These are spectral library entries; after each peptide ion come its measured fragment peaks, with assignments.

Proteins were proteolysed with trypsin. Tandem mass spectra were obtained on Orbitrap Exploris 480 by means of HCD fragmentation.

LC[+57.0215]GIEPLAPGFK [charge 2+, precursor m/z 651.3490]
(101.071, 103)
(110.071, 373)
(120.080, 149) immonium F
(129.102, 820) y_1-H2O
(130.086, 174) y_1-NH3
(131.118, 625)
(133.043, 127) immonium C(cam)
(136.076, 80)
(143.118, 187)
(145.097, 91)
(147.113, 368) y_1
(157.133, 174)
(171.113, 105)
(173.092, 166)
(183.148, 94)
(185.129, 71)
(185.164, 841)
(187.144, 92)
(199.106, 76)
(212.102, 81)
(213.159, 276)
(218.059, 156)
(226.118, 121) int. APG
(227.101, 109)
(240.133, 280)
(244.129, 81)
(246.127, 207) a_2
(257.095, 126)
(258.143, 116)
(262.086, 167)
(274.121, 503) b_2
(275.168, 87)
(286.139, 113)
(286.176, 77)
(290.080, 96)
(303.145, 90) a_3
(331.143, 659) b_3
(358.169, 78)
(359.192, 72)
(376.219, 105)
(416.232, 187) a_4
(430.252, 90)
(437.224, 119)
(444.227, 72) b_4
(448.255, 999) y_4
(460.183, 110) int. C[+57.0215]GIE
(460.255, 160)
(505.240, 105)
(519.292, 184) y_5
(520.310, 81)
(544.317, 206)
(548.302, 72)
(587.804, 95)
(601.818, 181)
(605.329, 288)
(629.328, 113)
(634.291, 131)
(647.351, 96)
(649.359, 105)
(661.324, 231)
(670.377, 204)
(675.346, 160)
(693.293, 79)
(714.380, 154)
(729.429, 906) y_7
(736.384, 298)
(737.375, 92)
(742.380, 128)
(746.379, 198)
(760.431, 88)
(771.883, 128)
(774.416, 222)
(788.429, 98)
(803.889, 268)
(817.445, 135)
(828.432, 107)
(832.950, 117)
(840.461, 154) y_8-H2O
(855.446, 86)
(858.472, 441) y_8
(860.438, 224)
(860.928, 88)
(861.530, 78)
(873.441, 365)
(877.416, 102)
(887.496, 191)
(903.450, 82)
(930.539, 146)
(945.482, 125)
(948.461, 91)
(971.558, 105) y_9
(972.520, 203)
(1017.527, 215)
(1019.016, 100)
(1019.497, 135)
(1028.577, 725) y_10
(1073.555, 157)
(1087.602, 77)
(1174.608, 162)
(1212.614, 89)
Est. probability: 0.99

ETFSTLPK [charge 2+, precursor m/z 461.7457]
(101.071, 32)
(102.055, 59) a_1
(104.052, 57)
(110.071, 50)
(120.081, 859) immonium F
(127.087, 39)
(129.066, 30)
(129.102, 999) y_1-H2O
(130.087, 47) y_1-NH3
(136.075, 231)
(140.070, 94)
(141.102, 60)
(144.081, 28)
(147.113, 151) y_1
(155.081, 157)
(157.097, 513)
(167.081, 24)
(169.097, 50)
(175.118, 53)
(183.113, 74)
(185.091, 94)
(187.144, 38)
(191.118, 326)
(197.129, 39)
(200.139, 31)
(203.101, 83) a_2
(207.113, 44)
(213.086, 63) b_2-H2O
(215.138, 26)
(219.112, 359)
(221.128, 36)
(226.119, 162)
(226.154, 50) y_2-H2O
(228.134, 217)
(230.080, 101)
(231.097, 39) b_2
(232.140, 67)
(235.108, 37)
(243.108, 24)
(244.165, 434) y_2
(246.181, 30)
(247.106, 23)
(249.160, 26)
(254.150, 30)
(276.133, 26)
(290.151, 42)
(295.141, 44)
(299.144, 61)
(299.651, 23)
(311.105, 32)
(312.168, 39)
(312.820, 95)
(313.156, 50)
(314.149, 40)
(318.146, 40)
(323.135, 39)
(340.161, 179)
(342.143, 55)
(346.702, 44) y_6^2
(347.209, 31)
(348.226, 31)
(356.171, 31)
(357.250, 77) y_3
(360.154, 34) b_3-H2O
(369.195, 98)
(382.143, 24)
(392.194, 23)
(411.198, 27)
(420.199, 113)
(429.757, 64)
(442.302, 82)
(456.733, 34)
(458.298, 92) y_4
(459.722, 30)
(468.726, 775)
(500.240, 32)
(504.244, 142)
(505.259, 23)
(512.214, 30)
(530.223, 33)
(532.292, 23)
(545.329, 266) y_5
(569.276, 27)
(580.267, 35)
(597.291, 524)
(612.405, 90)
(692.404, 163) y_6
(695.344, 32)
(707.372, 76)
(711.333, 149)
(759.443, 36)
(782.371, 86)
(784.369, 23)
(808.424, 36)
(809.402, 39)
(810.391, 24)
(839.392, 292)
(850.367, 28)
(912.459, 61)
(936.445, 260)
Est. probability: 0.99

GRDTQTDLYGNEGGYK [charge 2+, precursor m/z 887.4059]
(129.102, 401) y_1-H2O
(130.086, 237) y_1-NH3
(136.075, 449) immonium Y
(147.113, 480) y_1
(187.143, 94)
(197.101, 78) b_2-NH3
(204.134, 70)
(214.130, 77) b_2
(215.138, 131)
(228.096, 37)
(232.138, 51)
(254.150, 81)
(292.162, 48)
(310.176, 288) y_2
(318.176, 54)
(329.155, 171) b_3
(359.189, 46)
(367.197, 208) y_3
(389.215, 66)
(413.172, 41)
(424.218, 595) y_4
(430.199, 56)
(442.222, 45)
(469.200, 37)
(487.211, 50)
(504.233, 53)
(535.252, 59) y_5-H2O
(553.260, 160) y_5
(558.262, 103) b_5
(605.284, 95)
(650.271, 43) y_6-NH3
(659.311, 93) b_6
(667.305, 121) y_6
(668.291, 43)
(675.803, 62) b_12^2
(676.317, 75)
(701.329, 36)
(702.336, 41)
(706.333, 143)
(707.319, 54)
(724.325, 485) y_7
(724.803, 36)
(732.815, 40) b_14^2
(733.312, 44) b_14^2+i
(762.326, 40)
(771.837, 45) y_14-H2O^2
(774.337, 999) b_7
(776.330, 47)
(777.369, 118)
(778.363, 50)
(830.872, 37)
(844.404, 48)
(856.407, 37)
(859.413, 75)
(860.402, 43)
(865.388, 109)
(866.377, 53)
(869.383, 112) y_8-H2O
(869.890, 214)
(870.377, 317)
(871.393, 67)
(878.405, 339) prec-H2O^2
(878.898, 702) prec-NH3^2
(892.396, 196)
(1000.473, 403) y_9
(1022.477, 100)
(1050.483, 446) b_9
(1052.472, 60)
(1055.464, 222)
(1107.504, 167) b_10
(1115.490, 111) y_10
(1116.513, 77)
(1156.507, 207)
(1216.541, 114) y_11
(1221.552, 187) b_11
(1223.533, 53)
(1257.568, 111)
(1258.550, 70)
(1296.557, 38)
(1297.540, 37)
(1314.574, 210)
(1316.562, 61)
(1322.594, 98) a_12
(1323.581, 46)
(1350.592, 324) b_12
(1407.611, 135) b_13
(1415.636, 95)
(1416.657, 82)
(1436.616, 53)
(1445.657, 63) y_13
(1446.642, 70)
(1464.641, 308) b_14
(1559.678, 68)
(1560.681, 120) y_14
(1599.705, 95) a_15
(1627.696, 195) b_15
(1628.694, 222) b_15+i
(1629.665, 76)
(1645.726, 73)
(1646.703, 50)
Est. probability: 0.99

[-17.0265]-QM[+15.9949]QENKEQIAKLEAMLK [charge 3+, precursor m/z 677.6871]
(101.071, 161) immonium Q
(104.053, 303) immonium M
(110.071, 53)
(120.081, 44)
(129.102, 475) y_1-H2O
(130.086, 125) y_1-NH3
(136.075, 109)
(141.066, 37)
(147.113, 287) y_1
(157.097, 87)
(167.081, 66)
(175.119, 49)
(177.069, 39)
(184.108, 77)
(199.180, 121)
(200.139, 45)
(201.123, 49)
(204.133, 49)
(205.064, 133)
(227.175, 50)
(232.111, 66)
(233.094, 57)
(243.114, 61)
(253.093, 36)
(260.106, 50)
(260.196, 136) y_2
(261.089, 123)
(262.086, 45)
(262.151, 45)
(279.112, 37)
(288.137, 68)
(291.166, 75)
(318.110, 47)
(360.650, 43)
(371.137, 55)
(390.142, 60)
(409.175, 227)
(422.205, 50)
(462.275, 39) y_4
(503.221, 39)
(509.237, 124)
(564.751, 50) b_9^2
(591.328, 40)
(599.766, 55)
(613.829, 89)
(621.292, 36)
(622.323, 83)
(626.362, 103)
(635.339, 41)
(650.357, 51)
(656.034, 149)
(660.312, 47)
(666.346, 72)
(668.828, 65)
(671.710, 65)
(672.022, 588)
(672.351, 999)
(697.400, 102)
(704.402, 103) y_6
(716.359, 36)
(720.282, 36)
(735.926, 63)
(750.381, 117)
(758.430, 62) y_13^2
(763.940, 144)
(764.437, 457)
(766.371, 51)
(796.473, 54)
(817.340, 181)
(820.486, 61)
(820.980, 232)
(822.951, 84) y_14^2
(832.500, 87) y_7
(877.957, 57)
(878.460, 133) y_15-NH3^2
(879.451, 58)
(881.420, 77)
(885.008, 69)
(886.982, 119) y_15^2
(894.430, 86)
(903.539, 115) y_8
(913.518, 96)
(938.442, 387)
(942.031, 130)
(947.022, 104)
(952.500, 45)
(987.424, 40)
(999.419, 60)
(1000.548, 41)
(1005.425, 108)
(1016.647, 39)
(1042.507, 37)
(1054.507, 34)
(1064.502, 63) b_9-CH4SO
(1067.484, 222)
(1128.497, 144) b_9
(1183.534, 34)
(1187.573, 37)
(1198.527, 115)
(1215.564, 56)
Est. probability: 0.90

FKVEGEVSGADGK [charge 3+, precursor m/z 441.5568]
(101.071, 95)
(102.055, 203) immonium E
(104.053, 546)
(110.071, 531)
(120.081, 665) immonium F
(129.066, 61)
(129.102, 999) y_1-H2O
(130.086, 312) y_1-NH3
(136.076, 345)
(143.118, 57)
(147.113, 507) y_1
(159.076, 49)
(160.079, 139)
(173.128, 294)
(175.119, 221)
(183.113, 110)
(187.071, 110)
(191.118, 231)
(197.128, 140)
(199.108, 53)
(201.123, 127)
(204.134, 131) y_2
(205.100, 56)
(215.139, 262)
(219.113, 55)
(225.097, 108)
(225.123, 41)
(227.102, 219)
(237.123, 312)
(242.185, 47)
(246.181, 61)
(253.093, 73)
(260.196, 270)
(265.118, 39)
(276.169, 45) b_2
(292.169, 268)
(303.212, 53)
(319.161, 63) y_3
(320.674, 130)
(340.186, 81)
(348.711, 125)
(354.136, 44)
(354.664, 165)
(368.661, 104)
(371.231, 76)
(377.199, 79)
(385.196, 58)
(404.189, 78)
(407.198, 49)
(409.220, 58)
(423.727, 48)
(424.234, 45)
(432.732, 486)
(436.211, 52)
(446.272, 285)
(447.215, 140) y_5
(466.280, 47)
(470.335, 43)
(486.292, 337)
(490.565, 54)
(494.275, 53)
(504.733, 52)
(511.898, 50)
(518.216, 43)
(524.247, 58) y_11^2
(530.248, 45)
(531.233, 48)
(534.251, 294) y_6
(543.278, 49)
(549.226, 40)
(551.784, 73)
(553.314, 95)
(562.242, 59)
(563.224, 40)
(571.264, 42)
(583.331, 172)
(588.313, 69)
(595.404, 41)
(599.253, 76)
(600.248, 48)
(607.403, 41)
(610.285, 71)
(617.277, 62)
(625.320, 64)
(640.340, 405)
(642.286, 61)
(645.744, 44)
(652.319, 57)
(653.813, 111)
(656.355, 54)
(665.275, 44)
(672.332, 52) b_6-H2O
(685.812, 138)
(690.347, 136) b_6
(696.419, 60)
(708.321, 78)
(736.311, 185)
(764.341, 46)
(789.391, 46)
(835.375, 45)
Est. probability: 0.99